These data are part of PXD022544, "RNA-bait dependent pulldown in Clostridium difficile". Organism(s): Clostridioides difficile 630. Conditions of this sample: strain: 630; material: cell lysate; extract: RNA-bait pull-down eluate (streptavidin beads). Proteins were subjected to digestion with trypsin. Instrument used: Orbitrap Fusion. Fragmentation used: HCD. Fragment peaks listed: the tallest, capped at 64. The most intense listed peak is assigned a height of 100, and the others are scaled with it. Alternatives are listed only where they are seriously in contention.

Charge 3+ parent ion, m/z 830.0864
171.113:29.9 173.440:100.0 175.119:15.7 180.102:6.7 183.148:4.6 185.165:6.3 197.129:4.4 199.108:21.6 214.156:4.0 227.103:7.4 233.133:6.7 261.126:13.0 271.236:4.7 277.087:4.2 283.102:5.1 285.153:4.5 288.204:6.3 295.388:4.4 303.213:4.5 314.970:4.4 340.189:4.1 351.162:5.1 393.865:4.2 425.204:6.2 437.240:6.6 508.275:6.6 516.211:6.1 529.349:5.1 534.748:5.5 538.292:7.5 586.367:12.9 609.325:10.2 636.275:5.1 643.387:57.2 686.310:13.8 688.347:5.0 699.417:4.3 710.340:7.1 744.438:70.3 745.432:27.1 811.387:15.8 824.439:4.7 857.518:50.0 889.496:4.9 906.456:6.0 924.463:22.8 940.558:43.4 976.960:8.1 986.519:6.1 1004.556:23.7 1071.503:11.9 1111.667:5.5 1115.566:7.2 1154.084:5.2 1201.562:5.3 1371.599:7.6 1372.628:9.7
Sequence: TPPELASDIM(ox)ENGIM(ox)LTGGGALLR
Confidence: 0.99
Modifications: oxidation on M10 and oxidation on M15
Monoisotopic mass: 2487.2349 Da
Error: +1.0 ppm
Explained intensity: 62%
Bonds covered: 16 of 23
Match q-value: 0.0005
Source protein: Cell shape-determining protein MreB (mreB2, Q18B05)
Location: 282-305
Neutral mass: 2487.237 Da
Peak labels:
171.113:29.9[a2] 173.440:100.0[none] 175.119:15.7[y1] 180.102:6.7[none] 183.148:4.6[none] 185.165:6.3[none] 197.129:4.4[none] 199.108:21.6[b2] 214.156:4.0[none] 227.103:7.4[int(PE)] 233.133:6.7[int(IM(ox)-CO)] 261.126:13.0[int(IM(ox))] 271.236:4.7[none] 277.087:4.2[int(M(ox)E)] 283.102:5.1[none] 285.153:4.5[int(NGI)] 288.204:6.3[y2] 295.388:4.4[none] 303.213:4.5[none] 314.970:4.4[none] 340.189:4.1[int(PEL)] 351.162:5.1[none] 393.865:4.2[none] 425.204:6.2[b4] 437.240:6.6[int(PPEL)] 508.275:6.6[int(PPELA)] 516.211:6.1[none] 529.349:5.1[y5] 534.748:5.5[none] 538.292:7.5[b5] 586.367:12.9[y6] 609.325:10.2[b6] 636.275:5.1[none] 643.387:57.2[y7] 686.310:13.8[none] 688.347:5.0[none] 699.417:4.3[none] 710.340:7.1[none] 744.438:70.3[y8] 745.432:27.1[none] 811.387:15.8[b8] 824.439:4.7[none] 857.518:50.0[y9] 889.496:4.9[none] 906.456:6.0[b9-H2O] 924.463:22.8[b9] 940.558:43.4[y10-CH4SO] 976.960:8.1[none] 986.519:6.1[none] 1004.556:23.7[y10] 1071.503:11.9[b10] 1111.667:5.5[none] 1115.566:7.2[none] 1154.084:5.2[none] 1201.562:5.3[none] 1371.599:7.6[b13] 1372.628:9.7[none]